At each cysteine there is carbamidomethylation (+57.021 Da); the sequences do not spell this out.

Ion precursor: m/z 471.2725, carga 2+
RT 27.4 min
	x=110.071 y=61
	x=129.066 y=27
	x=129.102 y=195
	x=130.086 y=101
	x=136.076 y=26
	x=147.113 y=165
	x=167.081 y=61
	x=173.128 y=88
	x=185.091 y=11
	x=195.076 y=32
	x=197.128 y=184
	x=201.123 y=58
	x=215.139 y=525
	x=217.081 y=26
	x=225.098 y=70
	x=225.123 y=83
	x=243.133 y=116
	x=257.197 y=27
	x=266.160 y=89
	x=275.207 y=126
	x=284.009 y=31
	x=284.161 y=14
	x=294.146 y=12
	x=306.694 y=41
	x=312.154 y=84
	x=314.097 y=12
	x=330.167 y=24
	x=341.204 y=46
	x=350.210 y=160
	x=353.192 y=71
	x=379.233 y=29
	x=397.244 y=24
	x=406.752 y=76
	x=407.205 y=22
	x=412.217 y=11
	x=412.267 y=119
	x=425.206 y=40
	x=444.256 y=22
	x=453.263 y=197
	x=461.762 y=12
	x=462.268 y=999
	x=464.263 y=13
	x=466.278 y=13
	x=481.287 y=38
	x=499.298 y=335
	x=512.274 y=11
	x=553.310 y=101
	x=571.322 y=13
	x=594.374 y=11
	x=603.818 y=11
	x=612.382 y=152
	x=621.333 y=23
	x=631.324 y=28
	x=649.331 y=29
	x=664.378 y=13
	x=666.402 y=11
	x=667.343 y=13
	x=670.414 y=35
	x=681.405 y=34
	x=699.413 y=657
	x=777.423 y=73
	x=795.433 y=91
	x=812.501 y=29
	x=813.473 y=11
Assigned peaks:
110.071  imm. H
129.102  y1-H2O
130.086  y1-NH3
147.113  y1
173.128  internal-LS-CO
201.123  internal-LS
215.139  a2
225.098  internal-SH
225.123  b2-H2O
243.133  b2
257.197  y2-H2O
266.160  internal-HK
275.207  y2
306.694  y5++
312.154  b3-H2O
330.167  b3
341.204  y6-H2O++
350.210  y6++
353.192  internal-SHK
406.752  y7++
412.267  y3
462.268  p-H2O++
466.278  internal-LSHK
481.287  y4-H2O
499.298  y4
512.274  b5-H2O
594.374  y5-H2O
612.382  y5
649.331  b6-H2O
667.343  b6
681.405  y6-H2O
699.413  y6
777.423  b7-H2O
795.433  b7
812.501  y7
Rank 1: ELSLSHKK
Estimated confidence: 99%
Modifications: none | Monoisotopic mass: 940.5342 Da | Intensity explained: 82% | Bonds covered: 7 of 7 | Observed mass: 940.530 Da | Stretches of unproven order: none

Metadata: Sample from Homo sapiens. Fragmentation mode: HCD.